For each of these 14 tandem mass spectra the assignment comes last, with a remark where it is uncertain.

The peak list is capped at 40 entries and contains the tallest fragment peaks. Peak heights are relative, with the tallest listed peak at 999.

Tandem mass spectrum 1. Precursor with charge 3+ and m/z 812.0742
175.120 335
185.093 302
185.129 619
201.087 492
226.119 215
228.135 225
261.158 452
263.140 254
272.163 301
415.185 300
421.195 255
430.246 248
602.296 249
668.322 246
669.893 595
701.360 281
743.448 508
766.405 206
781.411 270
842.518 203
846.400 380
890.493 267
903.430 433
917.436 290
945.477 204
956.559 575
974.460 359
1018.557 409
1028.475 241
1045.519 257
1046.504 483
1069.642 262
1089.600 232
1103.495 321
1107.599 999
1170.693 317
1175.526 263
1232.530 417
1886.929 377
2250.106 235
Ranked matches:
1) LASYLDKVQALEEANND[Carbamidomethyl]LENK: toss-up, 40%
2) LASYLDKVQALEEANNDLE[Carbamidomethyl]NK: long shot, 15%
3) LASYLDKVQALEE[Carbamidomethyl]ANNDLENK: long shot, 10%
4) something else: long shot, 35%
Fragment matches for the first candidate: b2 (185.129) | y2 (261.158) | b3 (272.163) | D[Carbamidomethyl]LE internal (415.185) | b14^2 (766.405) | b8 (890.493) | y7 (903.430) | y8 (974.460) | b9 (1018.557) | b10 (1089.600) | y9 (1103.495) | y10 (1232.530) | y16 (1886.929) | y19 (2250.106)

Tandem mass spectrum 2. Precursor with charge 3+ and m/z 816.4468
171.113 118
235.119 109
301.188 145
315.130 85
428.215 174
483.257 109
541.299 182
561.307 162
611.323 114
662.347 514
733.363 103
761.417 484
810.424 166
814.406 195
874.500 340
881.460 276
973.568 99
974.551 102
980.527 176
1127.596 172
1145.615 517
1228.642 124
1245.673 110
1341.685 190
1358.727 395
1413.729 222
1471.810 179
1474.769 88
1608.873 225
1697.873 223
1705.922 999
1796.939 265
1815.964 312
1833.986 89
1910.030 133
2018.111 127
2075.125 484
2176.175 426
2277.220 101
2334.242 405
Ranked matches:
1) IGTTGAIQPHINVGDVLVTTAS[Formyl]VR: toss-up, 45%
2) IGTTGAIQPHINVGDVLVTT[Formyl]ASVR: toss-up, 40%
3) something else: long shot, 15%
Fragment matches for the first candidate: b2 (171.113) | PH internal (235.119) | b6-H2O (483.257) | y6 (662.347) | y7 (761.417) | y8 (874.500) | y9 (973.568) | y11-H2O (1127.596) | y11 (1145.615) | y13 (1358.727) | y14 (1471.810) | b15 (1474.769) | y15 (1608.873) | y16 (1705.922) | y17-H2O (1815.964) | y17 (1833.986) | y19 (2018.111) | y20 (2075.125) | y21 (2176.175) | y22 (2277.220) | y23 (2334.242)

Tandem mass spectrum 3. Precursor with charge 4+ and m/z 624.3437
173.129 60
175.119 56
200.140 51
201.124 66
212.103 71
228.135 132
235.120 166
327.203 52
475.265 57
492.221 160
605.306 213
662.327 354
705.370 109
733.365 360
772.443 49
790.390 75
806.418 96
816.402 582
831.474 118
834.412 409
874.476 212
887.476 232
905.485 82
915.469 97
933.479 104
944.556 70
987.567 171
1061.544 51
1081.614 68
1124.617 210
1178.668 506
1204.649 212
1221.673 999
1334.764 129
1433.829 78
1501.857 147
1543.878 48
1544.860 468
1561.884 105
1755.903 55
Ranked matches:
1) RGDYLGATVQVIPHITNAIK[Carbamyl]ER: likely, 65%
2) something else: long shot, 35%
Fragment matches: TV-CO internal (173.129) | y1 (175.119) | VQ-CO internal (200.140) | TV internal (201.124) | VQ internal (228.135) | PH internal (235.120) | VQV internal (327.203) | y3 (475.265) | b4 (492.221) | b5 (605.306) | b6 (662.327) | a7 (705.370) | b7 (733.365) | y13-H2O^2 (772.443) | a8 (806.418) | b8-H2O (816.402) | b8 (834.412) | y7 (874.476) | a9 (905.485) | b9-H2O (915.469) | b9 (933.479) | y8 (987.567) | b10 (1061.544) | y9 (1124.617) | y10-NH3 (1204.649) | y10 (1221.673) | y11 (1334.764) | y12 (1433.829) | y13-H2O (1543.878) | y13-NH3 (1544.860) | y13 (1561.884)

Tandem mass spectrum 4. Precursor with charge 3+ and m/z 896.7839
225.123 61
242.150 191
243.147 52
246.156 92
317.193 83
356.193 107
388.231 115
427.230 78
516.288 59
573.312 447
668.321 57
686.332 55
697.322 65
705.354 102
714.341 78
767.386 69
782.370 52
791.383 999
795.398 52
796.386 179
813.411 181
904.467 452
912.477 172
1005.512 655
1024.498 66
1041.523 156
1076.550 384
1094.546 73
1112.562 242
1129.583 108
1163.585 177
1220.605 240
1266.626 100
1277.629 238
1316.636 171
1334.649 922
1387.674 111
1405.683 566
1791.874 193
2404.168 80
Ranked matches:
1) IQNAGTEVVEAK[Carbamyl]AGGGSATLSMGQAAAR: very likely, 90%
Precursor mass error: +0.1 ppm
Matched intensity: 91%
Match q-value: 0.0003
Fragment matches: b2-NH3 (225.123) | b2 (242.150) | AK[Carbamyl] internal (243.147) | y2 (246.156) | y3 (317.193) | b3 (356.193) | y4 (388.231) | b4 (427.230) | y5 (516.288) | y6 (573.312) | b7-NH3 (697.322) | b7 (714.341) | y8 (791.383) | b8-H2O (795.398) | b8-NH3 (796.386) | b8 (813.411) | y9 (904.467) | b9 (912.477) | y10 (1005.512) | b10-NH3 (1024.498) | b10 (1041.523) | y11 (1076.550) | b11-H2O (1094.546) | b11 (1112.562) | y12 (1163.585) | y13 (1220.605) | b12-NH3 (1266.626) | y14 (1277.629) | y15-H2O (1316.636) | y15 (1334.649) | y16-H2O (1387.674) | y16 (1405.683)

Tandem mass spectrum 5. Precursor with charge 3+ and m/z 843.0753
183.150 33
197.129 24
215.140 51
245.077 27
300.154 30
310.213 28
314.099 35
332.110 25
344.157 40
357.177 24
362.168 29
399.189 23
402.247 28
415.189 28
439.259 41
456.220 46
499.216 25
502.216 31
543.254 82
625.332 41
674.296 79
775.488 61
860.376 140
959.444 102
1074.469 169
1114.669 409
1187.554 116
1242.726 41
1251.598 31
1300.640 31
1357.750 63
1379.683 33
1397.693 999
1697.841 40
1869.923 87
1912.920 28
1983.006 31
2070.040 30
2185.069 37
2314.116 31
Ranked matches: no peptide assigned

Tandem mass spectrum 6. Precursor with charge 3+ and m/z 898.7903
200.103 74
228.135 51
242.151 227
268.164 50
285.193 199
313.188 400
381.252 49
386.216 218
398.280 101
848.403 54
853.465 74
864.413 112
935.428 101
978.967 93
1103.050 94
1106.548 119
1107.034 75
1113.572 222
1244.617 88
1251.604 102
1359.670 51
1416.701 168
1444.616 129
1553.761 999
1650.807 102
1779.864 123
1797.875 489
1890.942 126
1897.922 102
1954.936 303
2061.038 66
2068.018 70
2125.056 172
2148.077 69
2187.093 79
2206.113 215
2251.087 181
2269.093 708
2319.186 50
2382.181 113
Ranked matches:
1) IGAAIGSGIGGLGLIEENHSSLM[Oxidation]N[Deamidated]GGPR: very likely, 90%
Precursor mass error: +1.8 ppm
Matched intensity: 53%
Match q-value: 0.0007
Fragment matches: GAA internal (200.103) | GIG internal (228.135) | b3 (242.151) | a4 (285.193) | b4 (313.188) | y4 (386.216) | y8 (848.403) | y16^2 (864.413) | y9 (935.428) | y22^2 (1106.548) | y13 (1444.616) | y19-CH4SO (1890.942) | y18 (1897.922) | y19 (1954.936) | y21-CH4SO (2061.038) | y20 (2068.018) | y21 (2125.056) | y22-CH4SO (2148.077) | y23-H2O (2251.087) | y23 (2269.093) | y24 (2382.181)

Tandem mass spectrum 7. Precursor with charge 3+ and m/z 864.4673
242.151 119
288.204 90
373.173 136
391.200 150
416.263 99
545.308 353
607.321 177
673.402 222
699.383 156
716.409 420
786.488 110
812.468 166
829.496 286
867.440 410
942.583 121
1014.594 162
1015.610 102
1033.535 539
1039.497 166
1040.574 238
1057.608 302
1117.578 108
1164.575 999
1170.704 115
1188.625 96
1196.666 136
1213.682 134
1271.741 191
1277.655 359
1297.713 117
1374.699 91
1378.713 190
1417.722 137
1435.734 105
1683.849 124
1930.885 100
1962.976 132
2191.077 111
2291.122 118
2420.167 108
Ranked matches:
1) IQVEHPVTEMITGVDLIK[Carbamyl]EQLR: very likely, 90%
Precursor mass error: +0.5 ppm
Matched intensity: 69%
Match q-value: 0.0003
Fragment matches: b2 (242.151) | y2 (288.204) | TGVD internal (373.173) | y3 (416.263) | y4 (545.308) | b5 (607.321) | y5-NH3 (699.383) | y5 (716.409) | y6-NH3 (812.468) | y6 (829.496) | y7 (942.583) | b9 (1033.535) | y8-NH3 (1040.574) | y8 (1057.608) | y19-NH3^2 (1117.578) | b10 (1164.575) | y10-NH3 (1196.666) | y10 (1213.682) | b11 (1277.655) | y11-NH3 (1297.713) | b12 (1378.713) | b13-H2O (1417.722) | b13 (1435.734)

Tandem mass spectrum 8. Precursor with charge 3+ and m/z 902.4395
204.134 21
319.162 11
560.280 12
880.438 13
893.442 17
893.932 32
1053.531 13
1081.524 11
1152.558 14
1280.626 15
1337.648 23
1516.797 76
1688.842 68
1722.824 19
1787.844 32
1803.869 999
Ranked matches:
1) KGVVAC[Carbamidomethyl]SAGNHAQGVSLSC[Carbamidomethyl]AM[Oxidation]LGIDGK picked at isotope +2: very likely, 90%
Matched intensity: 9%
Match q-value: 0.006
Fragment matches: y2 (204.134) | y3 (319.162) | y17^2 (880.438) | a11 (1053.531) | b11 (1081.524) | b12 (1152.558) | b13 (1280.626) | b14 (1337.648)

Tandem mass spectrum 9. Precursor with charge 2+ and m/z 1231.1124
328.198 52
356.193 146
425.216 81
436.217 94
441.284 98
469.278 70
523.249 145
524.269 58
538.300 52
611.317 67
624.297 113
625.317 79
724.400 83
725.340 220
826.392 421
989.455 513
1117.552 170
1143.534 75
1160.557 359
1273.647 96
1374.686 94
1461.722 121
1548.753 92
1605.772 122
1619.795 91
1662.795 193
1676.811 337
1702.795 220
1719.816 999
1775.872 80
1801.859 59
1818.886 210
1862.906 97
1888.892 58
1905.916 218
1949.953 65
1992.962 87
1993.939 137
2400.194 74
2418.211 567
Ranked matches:
1) AIGGGLSSVGGGSSTIK[Carbamyl]YTTTSSSSR: very likely, 90%
Precursor mass error: +0.4 ppm
Matched intensity: 72%
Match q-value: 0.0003
Fragment matches: a5 (328.198) | b5 (356.193) | y4 (436.217) | a6 (441.284) | b6 (469.278) | y5 (523.249) | b7-H2O (538.300) | y6 (624.297) | b9-H2O (724.400) | y7 (725.340) | y8 (826.392) | y9 (989.455) | y10-NH3 (1143.534) | y10 (1160.557) | y11 (1273.647) | y12 (1374.686) | y13 (1461.722) | y14 (1548.753) | y15 (1605.772) | y16 (1662.795) | y17-NH3 (1702.795) | y17 (1719.816) | y18-NH3 (1801.859) | y18 (1818.886) | y19-NH3 (1888.892) | y19 (1905.916) | y20 (1992.962)

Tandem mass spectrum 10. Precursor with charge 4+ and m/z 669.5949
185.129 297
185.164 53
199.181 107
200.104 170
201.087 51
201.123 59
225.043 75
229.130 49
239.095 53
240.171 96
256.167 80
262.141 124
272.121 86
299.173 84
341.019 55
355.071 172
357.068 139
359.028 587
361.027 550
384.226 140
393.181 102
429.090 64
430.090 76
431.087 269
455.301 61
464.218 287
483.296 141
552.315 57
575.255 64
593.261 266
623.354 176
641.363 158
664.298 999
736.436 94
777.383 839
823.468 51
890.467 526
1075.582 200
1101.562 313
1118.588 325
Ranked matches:
1) AIAQVGTISANSDETVGK[Carbamyl]LIAEAMDK: very likely, 90%
Precursor mass error: +0.8 ppm
Matched intensity: 67%
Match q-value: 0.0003
Fragment matches: b2 (185.129) | AQ internal (200.104) | AE internal (201.087) | IS internal (201.123) | GK[Carbamyl] internal (229.130) | b3 (256.167) | y2 (262.141) | AQV internal (299.173) | b4 (384.226) | y3 (393.181) | a5 (455.301) | y4 (464.218) | b5 (483.296) | y5-H2O (575.255) | y5 (593.261) | b7-H2O (623.354) | b7 (641.363) | y6 (664.298) | b8-H2O (736.436) | y7 (777.383) | b9-H2O (823.468) | y8 (890.467) | y10-NH3 (1101.562) | y10 (1118.588)

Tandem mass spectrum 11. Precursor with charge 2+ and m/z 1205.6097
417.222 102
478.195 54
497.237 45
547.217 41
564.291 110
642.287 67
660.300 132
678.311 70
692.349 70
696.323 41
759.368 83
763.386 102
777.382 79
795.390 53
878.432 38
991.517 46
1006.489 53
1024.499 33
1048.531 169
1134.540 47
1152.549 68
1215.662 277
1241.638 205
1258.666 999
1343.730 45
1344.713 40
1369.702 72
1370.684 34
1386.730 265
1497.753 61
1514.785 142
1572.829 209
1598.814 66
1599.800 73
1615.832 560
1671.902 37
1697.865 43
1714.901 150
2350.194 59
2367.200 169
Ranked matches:
1) STGSYSLVTQQPLGGK[Carbamyl]AQFGGQR: very likely, 90%
Precursor mass error: +0.5 ppm
Matched intensity: 74%
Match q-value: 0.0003
Fragment matches: y4 (417.222) | b5-H2O (478.195) | y5 (564.291) | b7-H2O (678.311) | y6 (692.349) | b7 (696.323) | y7 (763.386) | b8-H2O (777.382) | b8 (795.390) | b9-H2O (878.432) | y9 (991.517) | b10-H2O (1006.489) | b10 (1024.499) | y10 (1048.531) | b11-H2O (1134.540) | b11 (1152.549) | y12-NH3 (1241.638) | y12 (1258.666) | y13-NH3 (1369.702) | y13 (1386.730) | y14-NH3 (1497.753) | y14 (1514.785) | y15-NH3 (1598.814) | y15 (1615.832) | y16-NH3 (1697.865) | y16 (1714.901)

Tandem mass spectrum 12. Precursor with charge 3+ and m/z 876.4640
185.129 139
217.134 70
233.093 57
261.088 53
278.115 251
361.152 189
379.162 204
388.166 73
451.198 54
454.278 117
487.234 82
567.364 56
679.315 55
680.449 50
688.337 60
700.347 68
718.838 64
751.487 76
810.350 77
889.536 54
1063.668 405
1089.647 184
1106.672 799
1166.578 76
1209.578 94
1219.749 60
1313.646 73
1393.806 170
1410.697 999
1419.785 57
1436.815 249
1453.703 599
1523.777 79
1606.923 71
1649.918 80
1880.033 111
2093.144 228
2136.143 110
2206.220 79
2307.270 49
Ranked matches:
1) YNTLGGVC[Carbamidomethyl]LNVGC[Carbamidomethyl]IPSK[Carbamyl]ALLHVAK: toss-up, 40%
2) something else: toss-up, 60%
Fragment matches: AL internal (185.129) | b2-NH3 (261.088) | b2 (278.115) | b3-H2O (361.152) | b3 (379.162) | C[Carbamidomethyl]LN internal (388.166) | y4 (454.278) | VC[Carbamidomethyl]LN internal (487.234) | y5 (567.364) | y6 (680.449) | b7-NH3 (688.337) | y7 (751.487) | y10-NH3 (1089.647) | y10 (1106.672) | y11 (1219.749) | y13-NH3 (1419.785) | y13 (1436.815) | y15 (1649.918) | y20 (2136.143)

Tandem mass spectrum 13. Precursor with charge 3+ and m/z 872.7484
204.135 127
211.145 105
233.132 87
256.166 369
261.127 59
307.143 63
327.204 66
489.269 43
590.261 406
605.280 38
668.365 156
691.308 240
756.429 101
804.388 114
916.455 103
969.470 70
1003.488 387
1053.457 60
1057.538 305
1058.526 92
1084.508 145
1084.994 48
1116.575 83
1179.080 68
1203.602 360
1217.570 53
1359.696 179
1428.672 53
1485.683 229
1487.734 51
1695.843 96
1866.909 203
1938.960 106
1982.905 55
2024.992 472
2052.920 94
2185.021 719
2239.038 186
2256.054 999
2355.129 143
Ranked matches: none found

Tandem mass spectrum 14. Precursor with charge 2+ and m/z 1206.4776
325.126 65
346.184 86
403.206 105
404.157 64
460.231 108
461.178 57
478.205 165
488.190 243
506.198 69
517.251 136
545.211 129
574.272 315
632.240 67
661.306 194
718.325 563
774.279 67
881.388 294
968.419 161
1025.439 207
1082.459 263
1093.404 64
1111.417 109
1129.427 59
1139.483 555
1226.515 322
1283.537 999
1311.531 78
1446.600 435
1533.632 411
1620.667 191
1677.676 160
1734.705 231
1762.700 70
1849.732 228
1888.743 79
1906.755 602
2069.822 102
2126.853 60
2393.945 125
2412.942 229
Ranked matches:
1) GGGGGGYGS[Formyl]GGSSYGSGGGSYGSGGGGGGGR: likely, 80%
2) something else: long shot, 20%
Fragment matches: b6-H2O (325.126) | y4 (346.184) | y5 (403.206) | y6 (460.231) | a7 (478.205) | b7-H2O (488.190) | b7 (506.198) | y7 (517.251) | b8-H2O (545.211) | y8 (574.272) | y9 (661.306) | y10 (718.325) | b11-H2O (774.279) | y11 (881.388) | y12 (968.419) | y13 (1025.439) | y14 (1082.459) | b14-H2O (1111.417) | b14 (1129.427) | y15 (1139.483) | y16 (1226.515) | y17 (1283.537) | y18 (1446.600) | y19 (1533.632) | y20 (1620.667) | y21 (1677.676) | y22 (1734.705) | y23 (1849.732) | y24-H2O (1888.743) | y24 (1906.755) | y25 (2069.822) | y26 (2126.853)

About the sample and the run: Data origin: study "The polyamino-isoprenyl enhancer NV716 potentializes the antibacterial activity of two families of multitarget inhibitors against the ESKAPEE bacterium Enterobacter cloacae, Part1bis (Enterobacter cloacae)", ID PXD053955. Origin (species): Enterobacter cloacae. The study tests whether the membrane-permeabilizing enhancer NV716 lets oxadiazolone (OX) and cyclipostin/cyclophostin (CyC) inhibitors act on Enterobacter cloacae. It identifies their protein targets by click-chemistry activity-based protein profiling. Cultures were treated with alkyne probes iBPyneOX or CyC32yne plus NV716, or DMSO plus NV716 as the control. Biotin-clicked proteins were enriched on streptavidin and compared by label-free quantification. The digesting enzyme was trypsin. Data acquired on Q Exactive Plus. Where isotope peaks gave a fragment's charge, it was converted to its singly charged m/z.